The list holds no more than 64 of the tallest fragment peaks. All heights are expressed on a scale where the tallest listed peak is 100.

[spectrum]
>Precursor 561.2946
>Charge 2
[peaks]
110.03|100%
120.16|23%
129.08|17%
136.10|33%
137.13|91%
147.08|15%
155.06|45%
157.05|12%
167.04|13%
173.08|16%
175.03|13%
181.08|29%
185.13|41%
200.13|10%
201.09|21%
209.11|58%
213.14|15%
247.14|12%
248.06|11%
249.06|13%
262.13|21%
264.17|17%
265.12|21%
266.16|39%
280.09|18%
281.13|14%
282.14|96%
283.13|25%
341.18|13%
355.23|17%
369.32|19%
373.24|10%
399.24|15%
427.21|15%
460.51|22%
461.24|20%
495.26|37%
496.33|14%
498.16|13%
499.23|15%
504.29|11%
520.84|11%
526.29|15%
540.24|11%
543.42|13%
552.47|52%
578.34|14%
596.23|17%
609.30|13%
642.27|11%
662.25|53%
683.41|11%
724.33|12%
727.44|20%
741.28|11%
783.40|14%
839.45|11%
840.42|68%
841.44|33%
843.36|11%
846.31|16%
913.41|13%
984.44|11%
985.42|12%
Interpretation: HAAFVTPDQK[Label:13C(6)15N(2)] (99%)
Modified residues: a heavy SILAC label on K10 | Elemental formula: C44[13C]6H76N12[15N]2O15 | Precursor mass error: -0.9 ppm | Intensity explained: 39% | Neutral mass: 1120.575 Da | Order taken from the database: none
Peak labels: immonium F 120.16 | y1-H2O 137.13 | y1 155.06 | a2 181.08 | b2 209.11 | b3-H2O 262.13 | y2-H2O 265.12 | y2-NH3 266.16 | b3 280.09 | y2 283.13 | a4 399.24 | b4 427.21 | y4 495.26 | y4 iso1 496.33 | b5 526.29 | parent-H2O++ 552.47 | y5 596.23 | b6-H2O 609.30 | b7 724.33 | b8 839.45 | y8 913.41 | y9 984.44

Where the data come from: The sample was taken from Homo sapiens. Source instrument: Orbitrap Fusion. Fragments were measured at unit resolution, so match them within 0.5 m/z.